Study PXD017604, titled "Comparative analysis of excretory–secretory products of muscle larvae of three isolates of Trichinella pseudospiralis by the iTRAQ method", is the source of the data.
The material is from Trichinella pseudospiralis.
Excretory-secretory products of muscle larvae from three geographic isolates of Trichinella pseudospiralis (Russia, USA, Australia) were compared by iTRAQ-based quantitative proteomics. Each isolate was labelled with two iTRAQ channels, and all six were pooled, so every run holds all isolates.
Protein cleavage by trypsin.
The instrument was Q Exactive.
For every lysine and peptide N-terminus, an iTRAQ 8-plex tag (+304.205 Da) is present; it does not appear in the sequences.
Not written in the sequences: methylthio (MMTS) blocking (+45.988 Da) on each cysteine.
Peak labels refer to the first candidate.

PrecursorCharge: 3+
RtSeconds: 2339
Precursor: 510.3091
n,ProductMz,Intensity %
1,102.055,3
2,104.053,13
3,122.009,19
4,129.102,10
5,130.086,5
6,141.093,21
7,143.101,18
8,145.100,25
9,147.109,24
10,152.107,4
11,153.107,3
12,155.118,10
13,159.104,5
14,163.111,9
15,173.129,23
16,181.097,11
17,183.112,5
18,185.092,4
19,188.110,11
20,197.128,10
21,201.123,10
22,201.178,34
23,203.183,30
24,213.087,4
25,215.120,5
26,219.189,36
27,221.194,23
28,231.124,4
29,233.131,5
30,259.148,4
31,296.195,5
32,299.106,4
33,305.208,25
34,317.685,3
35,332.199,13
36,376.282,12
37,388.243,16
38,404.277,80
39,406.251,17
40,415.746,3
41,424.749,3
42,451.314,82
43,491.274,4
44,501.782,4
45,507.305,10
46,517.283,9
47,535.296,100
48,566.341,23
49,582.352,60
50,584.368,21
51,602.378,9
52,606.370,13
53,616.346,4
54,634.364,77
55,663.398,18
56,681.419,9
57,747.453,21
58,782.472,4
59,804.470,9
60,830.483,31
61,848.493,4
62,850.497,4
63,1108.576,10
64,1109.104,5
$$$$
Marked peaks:
immonium M 104.053
tag ion 305.208
b1+ 406.251
y1+ 451.314
a2+ 507.305
b2-H2O+ 517.283
b2+ 535.296
y2+ 582.352
a3+ 606.370
b3+ 634.364
y3+ 681.419
b4+ 747.453
y4+ 782.472
b5-H2O+ 830.483
b5+ 848.493
Suggested sequence: TEVLTVMK
Certainty: 99%
Not ruled out: none
Modified residues: only the fixed ones
Calculated monoisotopic mass: 1527.9156 Da
Matched intensity: 43%
Bonds covered: 7 of 7
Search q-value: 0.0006
Protein: Putative nudix hydrolase 6 (ndx-6, A0A0V1J7S3)
Location: 287-294
Neutral mass: 1527.905 Da